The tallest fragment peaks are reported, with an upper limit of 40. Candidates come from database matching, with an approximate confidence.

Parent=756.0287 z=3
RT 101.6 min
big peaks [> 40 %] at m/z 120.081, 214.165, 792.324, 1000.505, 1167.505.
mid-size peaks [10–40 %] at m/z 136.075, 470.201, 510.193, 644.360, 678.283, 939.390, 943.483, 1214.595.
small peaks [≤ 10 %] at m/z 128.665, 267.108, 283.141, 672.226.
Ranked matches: none found
Precursor neutral mass: 2265.064 Da

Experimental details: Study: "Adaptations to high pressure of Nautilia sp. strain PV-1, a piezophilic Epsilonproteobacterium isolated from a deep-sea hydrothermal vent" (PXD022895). Taxonomy: Nautilia sp. PV-1. Recorded for this sample: strain: PV-1; material: cells; genome: NZ_CP026530. Proteolysis: trypsin. Data acquired on Q Exactive HF.